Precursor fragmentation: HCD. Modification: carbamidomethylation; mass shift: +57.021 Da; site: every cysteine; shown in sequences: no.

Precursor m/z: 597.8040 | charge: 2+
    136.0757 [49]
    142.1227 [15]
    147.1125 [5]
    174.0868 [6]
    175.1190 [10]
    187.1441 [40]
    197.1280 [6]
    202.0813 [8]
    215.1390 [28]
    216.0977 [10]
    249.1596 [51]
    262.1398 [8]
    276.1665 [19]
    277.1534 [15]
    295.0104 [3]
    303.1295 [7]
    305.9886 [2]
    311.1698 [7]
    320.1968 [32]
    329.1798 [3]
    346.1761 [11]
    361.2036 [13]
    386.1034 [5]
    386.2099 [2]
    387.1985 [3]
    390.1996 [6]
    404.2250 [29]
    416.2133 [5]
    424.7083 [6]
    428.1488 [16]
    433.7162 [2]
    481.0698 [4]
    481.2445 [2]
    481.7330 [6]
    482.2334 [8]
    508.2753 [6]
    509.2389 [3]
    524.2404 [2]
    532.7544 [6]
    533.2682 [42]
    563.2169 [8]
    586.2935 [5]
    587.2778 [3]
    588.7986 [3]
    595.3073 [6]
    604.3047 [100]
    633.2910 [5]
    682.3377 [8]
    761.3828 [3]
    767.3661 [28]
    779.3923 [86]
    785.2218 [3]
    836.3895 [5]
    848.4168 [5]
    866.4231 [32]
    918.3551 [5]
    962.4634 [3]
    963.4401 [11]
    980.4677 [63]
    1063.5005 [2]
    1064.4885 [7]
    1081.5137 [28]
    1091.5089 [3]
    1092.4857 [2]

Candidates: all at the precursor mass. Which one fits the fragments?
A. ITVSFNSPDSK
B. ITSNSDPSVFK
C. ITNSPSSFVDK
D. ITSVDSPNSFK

ITNSPSSFVDK, labeled C.

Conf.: confident
Peaks accounted for: y(1) (147.1125) | y(2) (262.1398) | y(3) (361.2036) | y(4) (508.2753) | y(5) (595.3073) | y(6) (682.3377) | y(7) (779.3923) | y(7)++ (390.1996) | y(8) (866.4231) | y(8)++ (433.7162) | y(9) (980.4677) | y(10) (1081.5137) | b(2) (215.1390) | b(3) (329.1798) | b(4) (416.2133) | y(7)-H2O (761.3828) | y(8)-H2O (848.4168) | y(8)-H2O++ (424.7083) | y(9)-H2O (962.4634) | y(9)-NH3 (963.4401) | y(9)-H2O++ (481.7330) | y(10)-H2O (1063.5005) | y(10)-NH3 (1064.4885) | b(2)-H2O (197.1280) | b(3)-H2O (311.1698) | a(2) (187.1441) | parent-H2O++ (588.7986) | internal NS-CO (174.0868) | internal NS (202.0813) | internal TN (216.0977) | internal TNS (303.1295) | internal PSSFVD (633.2910)